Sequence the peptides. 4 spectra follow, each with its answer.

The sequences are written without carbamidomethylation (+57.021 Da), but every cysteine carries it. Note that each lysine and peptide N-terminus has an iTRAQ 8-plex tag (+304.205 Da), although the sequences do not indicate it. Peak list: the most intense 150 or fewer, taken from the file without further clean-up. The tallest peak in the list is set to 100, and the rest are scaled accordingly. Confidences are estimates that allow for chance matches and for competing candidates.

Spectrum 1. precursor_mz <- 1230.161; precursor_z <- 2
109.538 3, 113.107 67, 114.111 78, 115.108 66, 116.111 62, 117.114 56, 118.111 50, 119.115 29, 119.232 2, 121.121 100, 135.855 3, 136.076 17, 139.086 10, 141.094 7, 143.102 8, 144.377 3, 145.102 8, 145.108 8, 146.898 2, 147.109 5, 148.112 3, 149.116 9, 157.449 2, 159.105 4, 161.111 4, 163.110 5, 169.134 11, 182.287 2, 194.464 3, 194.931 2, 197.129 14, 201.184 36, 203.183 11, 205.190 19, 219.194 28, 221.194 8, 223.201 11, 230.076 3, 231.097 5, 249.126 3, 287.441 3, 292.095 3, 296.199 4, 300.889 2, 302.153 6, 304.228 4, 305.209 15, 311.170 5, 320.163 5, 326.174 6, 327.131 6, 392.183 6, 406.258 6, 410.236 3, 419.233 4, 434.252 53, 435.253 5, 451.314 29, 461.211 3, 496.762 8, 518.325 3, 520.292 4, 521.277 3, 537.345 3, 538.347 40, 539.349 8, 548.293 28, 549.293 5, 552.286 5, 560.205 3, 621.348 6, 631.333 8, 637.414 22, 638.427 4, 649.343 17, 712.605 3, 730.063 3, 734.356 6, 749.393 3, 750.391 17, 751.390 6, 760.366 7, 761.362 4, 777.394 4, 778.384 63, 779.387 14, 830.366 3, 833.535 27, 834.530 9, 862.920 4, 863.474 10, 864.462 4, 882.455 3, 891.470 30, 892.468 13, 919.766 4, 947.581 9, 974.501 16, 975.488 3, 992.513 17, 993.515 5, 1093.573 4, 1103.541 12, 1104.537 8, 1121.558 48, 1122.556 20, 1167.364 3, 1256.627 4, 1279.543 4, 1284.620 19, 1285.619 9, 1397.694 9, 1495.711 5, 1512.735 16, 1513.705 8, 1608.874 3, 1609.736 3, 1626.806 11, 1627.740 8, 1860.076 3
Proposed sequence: ENTELTEYLDNPVVSK (0.99)
Bonds covered: 14 of 15
Assigned peaks:
* 451.314 = y1
* 538.347 = y2
* 637.414 = y3
* 833.535 = y5
* 947.581 = y6
* 434.252 = b1
* 548.293 = b2
* 649.343 = b3
* 778.384 = b4
* 891.470 = b5
* 992.513 = b6
* 1121.558 = b7
* 1284.620 = b8
* 1397.694 = b9
* 1512.735 = b10
* 631.333 = b3-H2O
* 760.366 = b4-H2O
* 974.501 = b6-H2O
* 975.488 = b6-NH3
* 1103.541 = b7-H2O
* 1495.711 = b10-NH3
* 1609.736 = b11-NH3
* 406.258 = a1
* 621.348 = a3
* 750.391 = a4
* 863.474 = a5
* 1256.627 = a8
* 169.134 = PV-CO internal
* 197.129 = PV internal
* 230.076 = DN internal
* 231.097 = TE internal
* 311.170 = NPV internal
* 410.236 = NPVV internal
* 136.076 = immonium Y
* 305.209 = tag ion
* 113.107 = reporter ion
* 114.111 = reporter ion
* 115.108 = reporter ion
* 116.111 = reporter ion
* 117.114 = reporter ion
* 118.111 = reporter ion
* 119.115 = reporter ion
* 121.121 = reporter ion
* 435.253 = b1 isotope
* 539.349 = y2 isotope
* 549.293 = b2 isotope
* 751.390 = a4 isotope
* 779.387 = b4 isotope
* 892.468 = b5 isotope
* 993.515 = b6 isotope
* 1104.537 = b7-H2O isotope
* 1122.556 = b7 isotope
* 1285.619 = b8 isotope

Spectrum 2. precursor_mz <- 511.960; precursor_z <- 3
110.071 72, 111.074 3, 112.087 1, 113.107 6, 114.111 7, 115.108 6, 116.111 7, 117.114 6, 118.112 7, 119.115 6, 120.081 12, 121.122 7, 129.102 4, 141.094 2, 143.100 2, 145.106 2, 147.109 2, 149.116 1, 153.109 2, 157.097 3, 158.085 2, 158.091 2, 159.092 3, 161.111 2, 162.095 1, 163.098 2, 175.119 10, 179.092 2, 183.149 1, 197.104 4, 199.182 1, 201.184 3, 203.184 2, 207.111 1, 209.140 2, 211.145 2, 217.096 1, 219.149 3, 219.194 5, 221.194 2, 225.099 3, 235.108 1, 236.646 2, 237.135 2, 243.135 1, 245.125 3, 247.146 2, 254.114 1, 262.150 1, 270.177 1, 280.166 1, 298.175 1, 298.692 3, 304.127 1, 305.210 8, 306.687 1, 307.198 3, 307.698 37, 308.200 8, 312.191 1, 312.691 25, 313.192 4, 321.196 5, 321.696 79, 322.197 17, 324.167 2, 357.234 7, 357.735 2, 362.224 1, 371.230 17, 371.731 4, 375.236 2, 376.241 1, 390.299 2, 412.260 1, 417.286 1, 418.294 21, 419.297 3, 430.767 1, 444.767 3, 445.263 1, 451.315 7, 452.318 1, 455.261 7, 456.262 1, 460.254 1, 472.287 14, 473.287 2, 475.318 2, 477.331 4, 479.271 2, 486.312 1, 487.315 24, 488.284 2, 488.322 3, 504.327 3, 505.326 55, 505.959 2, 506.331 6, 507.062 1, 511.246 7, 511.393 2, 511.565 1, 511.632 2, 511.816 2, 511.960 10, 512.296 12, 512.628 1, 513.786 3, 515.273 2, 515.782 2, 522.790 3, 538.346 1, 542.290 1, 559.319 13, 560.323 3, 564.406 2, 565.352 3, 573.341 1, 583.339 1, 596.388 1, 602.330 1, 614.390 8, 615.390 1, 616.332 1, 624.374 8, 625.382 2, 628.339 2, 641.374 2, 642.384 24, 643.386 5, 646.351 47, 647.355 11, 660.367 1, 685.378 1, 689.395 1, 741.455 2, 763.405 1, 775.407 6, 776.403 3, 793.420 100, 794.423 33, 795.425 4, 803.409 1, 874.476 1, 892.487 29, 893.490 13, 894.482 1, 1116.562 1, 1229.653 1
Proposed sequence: LSHVFSSPLSR (0.99)
Bonds covered: 10 of 10
Assigned peaks:
* 175.119 = y1
* 262.150 = y2
* 375.236 = y3
* 472.287 = y4
* 236.646 = y4²⁺
* 559.319 = y5
* 280.166 = y5²⁺
* 646.351 = y6
* 793.420 = y7
* 892.487 = y8
* 515.273 = y9²⁺
* 1116.562 = y10
* 418.294 = b1
* 505.326 = b2
* 642.384 = b3
* 321.696 = b3²⁺
* 741.455 = b4
* 371.230 = b4²⁺
* 444.767 = b5²⁺
* 488.284 = b6²⁺
* 158.091 = y1-NH3
* 245.125 = y2-NH3
* 455.261 = y4-NH3
* 542.290 = y5-NH3
* 628.339 = y6-H2O
* 775.407 = y7-H2O
* 874.476 = y8-H2O
* 487.315 = b2-H2O
* 624.374 = b3-H2O
* 312.691 = b3-H2O²⁺
* 362.224 = b4-H2O²⁺
* 479.271 = b6-H2O²⁺
* 522.790 = b7-H2O²⁺
* 390.299 = a1
* 477.331 = a2
* 614.390 = a3
* 505.959 = precursor-H2O³⁺
* 511.960 = precursor³⁺
* 183.149 = PL-CO internal
* 197.104 = SH-CO internal
* 207.111 = FS-CO internal
* 209.140 = HV-CO internal
* 211.145 = PL internal
* 217.096 = FS-H2O internal
* 219.149 = VF-CO internal
* 225.099 = SH internal
* 235.108 = FS internal
* 237.135 = HV internal
* 247.146 = VF internal
* 298.175 = SPL internal
* 324.167 = SHV internal
* 110.071 = immonium H
* 112.087 = immonium R-NH3
* 305.210 = tag ion
* 113.107 = reporter ion
* 114.111 = reporter ion
* 115.108 = reporter ion
* 116.111 = reporter ion
* 117.114 = reporter ion
* 118.112 = reporter ion
* 119.115 = reporter ion
* 121.122 = reporter ion
* 111.074 = immonium H isotope
* 313.192 = b3-H2O²⁺ isotope
* 322.197 = b3²⁺ isotope
* 371.731 = b4²⁺ isotope
* 419.297 = b1 isotope
* 456.262 = y4-NH3 isotope
* 473.287 = y4 isotope
* 488.322 = b2-H2O isotope
* 506.331 = b2 isotope
* 512.296 = precursor³⁺ isotope
* 512.628 = precursor³⁺ 2nd isotope
* 560.323 = y5 isotope
* 615.390 = a3 isotope
* 625.382 = b3-H2O isotope
* 643.386 = b3 isotope
* 647.355 = y6 isotope
* 794.423 = y7 isotope
* 795.425 = y7 2nd isotope
* 893.490 = y8 isotope

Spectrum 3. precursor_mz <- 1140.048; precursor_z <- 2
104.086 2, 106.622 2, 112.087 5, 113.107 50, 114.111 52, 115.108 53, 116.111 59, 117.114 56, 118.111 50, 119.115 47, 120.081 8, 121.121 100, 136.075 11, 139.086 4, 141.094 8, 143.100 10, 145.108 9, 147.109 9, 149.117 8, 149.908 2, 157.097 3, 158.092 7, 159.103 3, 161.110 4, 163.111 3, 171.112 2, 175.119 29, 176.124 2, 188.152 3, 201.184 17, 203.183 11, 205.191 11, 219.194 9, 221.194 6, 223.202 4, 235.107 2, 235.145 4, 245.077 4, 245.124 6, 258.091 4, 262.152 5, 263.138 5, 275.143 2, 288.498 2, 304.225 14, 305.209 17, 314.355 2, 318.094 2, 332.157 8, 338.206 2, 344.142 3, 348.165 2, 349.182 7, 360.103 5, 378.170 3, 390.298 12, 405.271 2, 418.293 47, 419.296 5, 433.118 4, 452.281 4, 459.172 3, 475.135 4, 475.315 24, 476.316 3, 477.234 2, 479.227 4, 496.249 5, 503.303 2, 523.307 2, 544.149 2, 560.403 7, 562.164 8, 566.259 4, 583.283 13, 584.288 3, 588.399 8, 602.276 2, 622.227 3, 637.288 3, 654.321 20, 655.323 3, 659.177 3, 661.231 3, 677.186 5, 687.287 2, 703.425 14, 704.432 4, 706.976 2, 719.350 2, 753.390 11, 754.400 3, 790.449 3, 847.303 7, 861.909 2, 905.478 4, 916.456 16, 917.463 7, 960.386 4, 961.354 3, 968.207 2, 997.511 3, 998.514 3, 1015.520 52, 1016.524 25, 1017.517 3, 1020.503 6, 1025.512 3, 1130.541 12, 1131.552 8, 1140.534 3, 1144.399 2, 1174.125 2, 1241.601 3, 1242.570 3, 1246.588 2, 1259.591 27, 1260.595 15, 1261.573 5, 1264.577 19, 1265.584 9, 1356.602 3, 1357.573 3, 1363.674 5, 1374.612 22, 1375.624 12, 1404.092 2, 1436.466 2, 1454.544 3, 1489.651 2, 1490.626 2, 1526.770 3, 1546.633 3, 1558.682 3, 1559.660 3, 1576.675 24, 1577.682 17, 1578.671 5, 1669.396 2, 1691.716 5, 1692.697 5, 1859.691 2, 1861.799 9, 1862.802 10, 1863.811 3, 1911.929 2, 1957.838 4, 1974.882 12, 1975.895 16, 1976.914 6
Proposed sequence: LGLDSDDEDVYVASFSSR (0.99)
Bonds covered: 17 of 17
Assigned peaks:
* 175.119 = y1
* 262.152 = y2
* 349.182 = y3
* 496.249 = y4
* 583.283 = y5
* 654.321 = y6
* 753.390 = y7
* 916.456 = y8
* 1015.520 = y9
* 1130.541 = y10
* 1259.591 = y11
* 1374.612 = y12
* 1489.651 = y13
* 1576.675 = y14
* 1691.716 = y15
* 1861.799 = y17
* 418.293 = b1
* 475.315 = b2
* 588.399 = b3
* 703.425 = b4
* 790.449 = b5
* 905.478 = b6
* 1020.503 = b7
* 1264.577 = b9
* 1363.674 = b10
* 158.092 = y1-NH3
* 245.124 = y2-NH3
* 332.157 = y3-NH3
* 479.227 = y4-NH3
* 566.259 = y5-NH3
* 637.288 = y6-NH3
* 997.511 = y9-H2O
* 1241.601 = y11-H2O
* 1242.570 = y11-NH3
* 1356.602 = y12-H2O
* 1357.573 = y12-NH3
* 1558.682 = y14-H2O
* 1559.660 = y14-NH3
* 1246.588 = b9-H2O
* 390.298 = a1
* 560.403 = a3
* 171.112 = GL internal
* 235.107 = SF internal
* 235.145 = VY-CO internal
* 245.077 = DE internal
* 263.138 = VY internal
* 318.094 = DSD internal
* 344.142 = EDV internal
* 360.103 = DDE internal
* 433.118 = DSDD internal
* 459.172 = DEDV internal
* 477.234 = DVYV internal
* 112.087 = immonium R-NH3
* 136.075 = immonium Y
* 305.209 = tag ion
* 113.107 = reporter ion
* 114.111 = reporter ion
* 115.108 = reporter ion
* 116.111 = reporter ion
* 117.114 = reporter ion
* 118.111 = reporter ion
* 119.115 = reporter ion
* 121.121 = reporter ion
* 176.124 = y1 isotope
* 419.296 = b1 isotope
* 476.316 = b2 isotope
* 584.288 = y5 isotope
* 655.323 = y6 isotope
* 704.432 = b4 isotope
* 754.400 = y7 isotope
* 917.463 = y8 isotope
* 998.514 = y9-H2O isotope
* 1016.524 = y9 isotope
* 1131.552 = y10 isotope
* 1260.595 = y11 isotope
* 1265.584 = b9 isotope
* 1375.624 = y12 isotope
* 1577.682 = y14 isotope
* 1862.802 = y17 isotope
* 1863.811 = y17 2nd isotope

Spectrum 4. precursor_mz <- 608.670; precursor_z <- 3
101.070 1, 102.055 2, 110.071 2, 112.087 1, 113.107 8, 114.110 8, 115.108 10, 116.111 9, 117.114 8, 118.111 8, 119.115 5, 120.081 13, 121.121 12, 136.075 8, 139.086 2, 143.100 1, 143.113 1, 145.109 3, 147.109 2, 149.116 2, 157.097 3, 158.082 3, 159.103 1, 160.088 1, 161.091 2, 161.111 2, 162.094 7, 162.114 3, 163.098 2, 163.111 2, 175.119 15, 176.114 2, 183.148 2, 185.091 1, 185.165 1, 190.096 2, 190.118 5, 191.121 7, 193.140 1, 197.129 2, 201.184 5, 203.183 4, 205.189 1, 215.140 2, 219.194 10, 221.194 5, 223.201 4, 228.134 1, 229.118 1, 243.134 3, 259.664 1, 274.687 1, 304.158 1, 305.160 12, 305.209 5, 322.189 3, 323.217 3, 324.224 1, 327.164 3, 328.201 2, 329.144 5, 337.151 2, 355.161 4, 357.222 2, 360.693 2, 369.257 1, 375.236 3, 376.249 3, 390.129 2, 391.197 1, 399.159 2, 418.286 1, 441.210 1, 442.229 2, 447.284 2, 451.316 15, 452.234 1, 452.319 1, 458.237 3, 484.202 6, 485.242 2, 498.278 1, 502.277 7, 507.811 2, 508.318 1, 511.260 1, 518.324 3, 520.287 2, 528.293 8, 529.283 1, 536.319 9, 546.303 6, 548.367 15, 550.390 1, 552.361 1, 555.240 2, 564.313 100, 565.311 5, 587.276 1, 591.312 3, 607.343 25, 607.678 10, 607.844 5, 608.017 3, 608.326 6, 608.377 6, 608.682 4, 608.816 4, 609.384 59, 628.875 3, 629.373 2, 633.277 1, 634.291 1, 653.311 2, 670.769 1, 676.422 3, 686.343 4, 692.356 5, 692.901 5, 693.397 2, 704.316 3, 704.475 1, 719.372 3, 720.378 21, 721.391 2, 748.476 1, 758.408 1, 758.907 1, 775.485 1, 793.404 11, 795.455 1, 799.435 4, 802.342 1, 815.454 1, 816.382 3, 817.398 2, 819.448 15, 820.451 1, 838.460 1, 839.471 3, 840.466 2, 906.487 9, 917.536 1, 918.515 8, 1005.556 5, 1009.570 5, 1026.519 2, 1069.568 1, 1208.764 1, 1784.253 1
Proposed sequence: AAASDVVITTTDTVR (0.99)
Bonds covered: 11 of 14
Assigned peaks:
* 175.119 = y1
* 375.236 = y3
* 591.312 = y5
* 692.356 = y6
* 793.404 = y7
* 906.487 = y8
* 1005.556 = y9
* 376.249 = b1
* 447.284 = b2
* 518.324 = b3
* 720.378 = b5
* 819.448 = b6
* 918.515 = b7
* 357.222 = y3-H2O
* 112.087 = immonium R-NH3
* 113.107 = reporter ion
* 114.110 = reporter ion
* 115.108 = reporter ion
* 116.111 = reporter ion
* 117.114 = reporter ion
* 118.111 = reporter ion
* 119.115 = reporter ion
* 121.121 = reporter ion
* 820.451 = b6 isotope

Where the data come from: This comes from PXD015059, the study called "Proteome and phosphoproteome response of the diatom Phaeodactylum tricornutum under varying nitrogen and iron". Sampled organism(s): Phaeodactylum tricornutum. Digestion of the proteins employed trypsin. Spectrometer: LTQ Orbitrap Velos.